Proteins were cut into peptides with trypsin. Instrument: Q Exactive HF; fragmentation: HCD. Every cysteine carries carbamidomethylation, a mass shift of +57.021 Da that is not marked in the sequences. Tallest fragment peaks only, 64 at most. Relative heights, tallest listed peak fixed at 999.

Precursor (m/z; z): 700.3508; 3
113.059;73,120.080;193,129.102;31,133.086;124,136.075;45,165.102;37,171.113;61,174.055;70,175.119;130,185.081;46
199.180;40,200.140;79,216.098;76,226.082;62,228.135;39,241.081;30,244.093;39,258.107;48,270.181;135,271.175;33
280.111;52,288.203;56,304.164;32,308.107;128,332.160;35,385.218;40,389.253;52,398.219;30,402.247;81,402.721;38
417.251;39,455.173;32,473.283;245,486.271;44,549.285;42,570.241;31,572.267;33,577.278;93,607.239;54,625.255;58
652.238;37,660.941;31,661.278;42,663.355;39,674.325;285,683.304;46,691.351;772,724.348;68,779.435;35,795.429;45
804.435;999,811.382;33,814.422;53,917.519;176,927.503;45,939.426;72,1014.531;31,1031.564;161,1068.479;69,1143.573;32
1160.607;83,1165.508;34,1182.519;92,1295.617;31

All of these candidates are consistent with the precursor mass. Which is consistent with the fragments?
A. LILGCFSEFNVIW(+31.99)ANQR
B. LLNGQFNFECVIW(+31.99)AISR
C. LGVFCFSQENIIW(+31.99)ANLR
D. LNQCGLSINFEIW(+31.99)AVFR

C, that is, LGVFCFSQENIIW(+31.99)ANLR.

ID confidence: 90%
Peak annotations: 120.080 imm F; 171.113 b(2); 175.119 y(1); 200.140 int(NI-CO); 216.098 int(SQ); 226.082 int(EN-H2O); 228.135 int(NI); 244.093 int(EN); 258.107 int(QE); 270.181 b(3); 271.175 y(2)-NH3; 280.111 int(FC-CO); 288.203 y(2); 304.164 int(GVF); 308.107 int(FC); 332.160 int(IW(+31.99)); 385.218 y(3)-NH3; 389.253 a(4); 402.247 y(3); 402.721 y(6) 2+; 417.251 b(4); 455.173 int(FCF); 473.283 y(4); 549.285 a(5); 577.278 b(5); 674.325 y(5)-NH3; 691.351 y(5); 724.348 b(6); 804.435 y(6); 811.382 b(7); 917.519 y(7); 1014.531 y(8)-NH3; 1031.564 y(8); 1068.479 b(9); 1143.573 y(9)-NH3; 1160.607 y(9); 1165.508 b(10)-NH3; 1182.519 b(10); 1295.617 b(11)